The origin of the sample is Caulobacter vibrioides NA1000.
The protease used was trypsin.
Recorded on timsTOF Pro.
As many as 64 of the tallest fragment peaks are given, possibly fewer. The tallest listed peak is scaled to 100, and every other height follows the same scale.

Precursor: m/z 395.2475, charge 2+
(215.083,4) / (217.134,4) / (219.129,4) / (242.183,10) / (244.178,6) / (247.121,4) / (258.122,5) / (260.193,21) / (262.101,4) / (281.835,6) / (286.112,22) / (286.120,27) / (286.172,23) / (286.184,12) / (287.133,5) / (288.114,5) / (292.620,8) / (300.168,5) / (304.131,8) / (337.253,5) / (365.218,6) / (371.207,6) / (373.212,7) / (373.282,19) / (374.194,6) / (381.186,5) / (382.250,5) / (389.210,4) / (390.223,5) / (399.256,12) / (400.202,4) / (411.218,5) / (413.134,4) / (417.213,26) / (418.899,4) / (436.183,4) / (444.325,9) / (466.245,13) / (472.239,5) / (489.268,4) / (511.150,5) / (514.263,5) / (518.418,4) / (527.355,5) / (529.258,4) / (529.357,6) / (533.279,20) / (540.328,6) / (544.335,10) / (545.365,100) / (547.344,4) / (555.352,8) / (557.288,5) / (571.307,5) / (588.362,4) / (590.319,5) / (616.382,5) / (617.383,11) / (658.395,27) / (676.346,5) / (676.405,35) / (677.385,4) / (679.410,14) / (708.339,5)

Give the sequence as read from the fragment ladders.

The uncharged mass of the precursor at m/z 395.2475 (2+) is 788.480 Da.

With water plus a proton (19.018) as the starting point, the y ladder from the C-terminus reads:
y2 260.193: +241.175 = possibly K + L/I (order not shown)
y3 373.282: +113.089 = L/I
y4 444.325: +71.043 = A
y5 545.365: +101.040 = T
y6 676.405: +131.040 = M
MH+ minus the last y ion: 113.08 = L/I

Reading, N- to C-terminus: LMTAL(241.175 Da) (unresolved stretches are given as masses). L stands for leucine or isoleucine, which have the same mass.

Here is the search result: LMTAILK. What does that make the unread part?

Gap 241.175 -> LK (241.179)
The whole peptide comes to 788.483 Da, against 788.480 measured.

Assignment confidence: secure
Peak assignments:
217.134: a2+
260.193: y2+
286.120: internal MTA-H2O
304.131: internal MTA
373.282: y3+
417.213: b4+
444.325: y4+
527.355: y5-H2O+
545.365: y5+
658.395: y6-H2O+
676.405: y6+